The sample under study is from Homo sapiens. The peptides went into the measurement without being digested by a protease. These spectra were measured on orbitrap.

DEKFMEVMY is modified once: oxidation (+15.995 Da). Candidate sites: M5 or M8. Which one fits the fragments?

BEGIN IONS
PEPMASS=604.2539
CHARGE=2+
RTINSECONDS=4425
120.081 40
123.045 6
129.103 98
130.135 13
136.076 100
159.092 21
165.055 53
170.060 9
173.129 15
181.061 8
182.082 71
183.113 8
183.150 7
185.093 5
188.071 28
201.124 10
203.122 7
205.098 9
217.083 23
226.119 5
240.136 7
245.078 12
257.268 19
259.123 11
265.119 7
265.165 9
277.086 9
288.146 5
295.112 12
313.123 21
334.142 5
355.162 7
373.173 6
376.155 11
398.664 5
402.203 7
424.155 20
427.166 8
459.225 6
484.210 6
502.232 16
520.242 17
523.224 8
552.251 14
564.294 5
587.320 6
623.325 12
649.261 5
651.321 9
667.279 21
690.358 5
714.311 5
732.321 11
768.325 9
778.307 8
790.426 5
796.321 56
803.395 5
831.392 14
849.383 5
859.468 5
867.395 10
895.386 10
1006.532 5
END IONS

Ion(s) y2 at 313.123, b5 at 667.279 and b6 at 796.321: match for M5, no match for M8. It is on M5, making the peptide DEKFM[Oxidation]EVMY.

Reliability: 99%
Ions assigned: 120.081 (imm. F), 136.076 (imm. Y), 182.082 (y1), 217.083 (a2), 245.078 (b2), 277.086 (internal M[Oxidation]E), 295.112 (y2-18), 313.123 (y2), 334.142 (b5(2+)), 355.162 (b3-18), 373.173 (b3), 376.155 (internal M[Oxidation]EV), 398.664 (b6(2+)), 424.155 (internal FM[Oxidation]E), 502.232 (b4-18), 520.242 (b4), 523.224 (y4-18), 552.251 (internal EKFM[Oxidation]), 649.261 (b5-18), 667.279 (b5), 732.321 (b6-64), 768.325 (a6), 778.307 (b6-18), 796.321 (b6), 831.392 (b7-64), 867.395 (a7), 895.386 (b7)